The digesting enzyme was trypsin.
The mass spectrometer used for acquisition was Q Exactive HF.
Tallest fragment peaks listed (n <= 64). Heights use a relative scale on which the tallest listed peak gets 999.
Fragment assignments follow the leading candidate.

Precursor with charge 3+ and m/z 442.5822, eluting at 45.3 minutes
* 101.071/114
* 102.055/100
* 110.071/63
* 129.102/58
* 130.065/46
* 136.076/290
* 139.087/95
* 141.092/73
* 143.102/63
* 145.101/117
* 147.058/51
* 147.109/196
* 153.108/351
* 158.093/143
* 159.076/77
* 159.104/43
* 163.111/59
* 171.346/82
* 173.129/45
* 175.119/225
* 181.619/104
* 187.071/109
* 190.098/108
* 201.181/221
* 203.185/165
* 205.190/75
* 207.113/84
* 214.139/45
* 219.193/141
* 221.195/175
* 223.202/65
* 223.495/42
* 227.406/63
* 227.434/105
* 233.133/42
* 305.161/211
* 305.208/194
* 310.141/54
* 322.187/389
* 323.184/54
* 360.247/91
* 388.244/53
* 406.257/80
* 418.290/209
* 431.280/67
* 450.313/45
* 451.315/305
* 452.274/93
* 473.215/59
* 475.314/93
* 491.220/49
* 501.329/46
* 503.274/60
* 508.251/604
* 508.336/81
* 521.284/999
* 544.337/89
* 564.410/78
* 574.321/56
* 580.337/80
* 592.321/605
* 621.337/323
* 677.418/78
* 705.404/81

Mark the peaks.
E immonium = 102.055; y_1-NH3 = 158.093; DA-CO internal = 159.076; y_1 = 175.119; DA internal = 187.071; y_2-NH3 = 305.161; y_2 = 322.187; b_1 = 406.257; y_4-NH3 = 491.220; b_2-H2O = 503.274; y_4 = 508.251; b_2 = 521.284; b_3-H2O = 574.321; b_3 = 592.321; y_5 = 621.337; b_4 = 705.404

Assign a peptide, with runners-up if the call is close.
(+304.21)-TDALIGEFR
Probability: 99%
Next best: none close

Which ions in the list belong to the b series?
b1, b2, b3 and b4.